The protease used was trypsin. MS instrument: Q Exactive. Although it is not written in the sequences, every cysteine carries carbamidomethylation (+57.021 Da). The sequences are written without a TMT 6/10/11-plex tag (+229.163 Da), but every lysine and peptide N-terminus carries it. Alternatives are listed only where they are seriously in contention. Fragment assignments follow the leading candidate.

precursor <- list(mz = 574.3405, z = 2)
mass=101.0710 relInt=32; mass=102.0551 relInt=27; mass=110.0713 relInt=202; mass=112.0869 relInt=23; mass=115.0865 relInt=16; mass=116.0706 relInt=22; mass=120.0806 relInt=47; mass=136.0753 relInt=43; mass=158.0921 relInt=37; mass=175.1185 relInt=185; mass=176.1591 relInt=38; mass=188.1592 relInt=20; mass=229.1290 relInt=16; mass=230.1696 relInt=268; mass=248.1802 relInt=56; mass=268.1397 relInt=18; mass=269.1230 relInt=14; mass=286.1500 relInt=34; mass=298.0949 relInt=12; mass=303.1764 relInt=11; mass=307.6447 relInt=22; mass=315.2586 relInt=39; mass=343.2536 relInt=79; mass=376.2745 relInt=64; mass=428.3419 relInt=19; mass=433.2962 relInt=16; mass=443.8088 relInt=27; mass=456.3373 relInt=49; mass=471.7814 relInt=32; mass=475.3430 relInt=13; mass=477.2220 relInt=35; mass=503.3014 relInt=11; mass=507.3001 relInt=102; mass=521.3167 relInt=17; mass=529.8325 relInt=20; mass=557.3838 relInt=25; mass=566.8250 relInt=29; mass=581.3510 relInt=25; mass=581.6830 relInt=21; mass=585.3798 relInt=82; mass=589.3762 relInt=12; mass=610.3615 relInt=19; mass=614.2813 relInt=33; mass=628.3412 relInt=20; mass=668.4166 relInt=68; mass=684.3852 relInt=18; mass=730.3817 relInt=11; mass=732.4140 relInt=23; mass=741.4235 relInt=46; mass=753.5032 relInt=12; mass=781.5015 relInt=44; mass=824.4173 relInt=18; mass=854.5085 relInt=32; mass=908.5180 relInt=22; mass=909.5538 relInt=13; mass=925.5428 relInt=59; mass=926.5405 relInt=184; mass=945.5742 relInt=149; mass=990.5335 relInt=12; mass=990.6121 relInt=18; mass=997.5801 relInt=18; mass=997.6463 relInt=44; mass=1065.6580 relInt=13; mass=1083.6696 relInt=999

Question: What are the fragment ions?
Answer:
* 175.12 = y1
* 303.18 = y2
* 343.25 = b1
* 456.34 = b2
* 585.38 = b3
* 732.41 = b4
* 158.09 = y1-NH3
* 286.15 = y2-NH3
* 628.34 = y5-CH4SO
* 741.42 = y6-CH4SO
* 668.42 = b4-CH4SO
* 781.50 = b5-CH4SO
* 909.55 = b6-CH4SO
* 315.26 = a1
* 428.34 = a2
* 557.38 = a3
* 101.07 = Imm-Q
* 102.06 = Imm-E
* 112.09 = Imm-R-NH3
* 230.17 = cleaved tag

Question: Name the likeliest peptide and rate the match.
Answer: LIEM[Oxidation]LQR
Estimated probability: 0.99

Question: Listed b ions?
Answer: b1, b2, b3 and b4.

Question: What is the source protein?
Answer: Uncharacterized protein (NEMVEDRAFT_v1g78945, A7RES5), residues 93 to 99.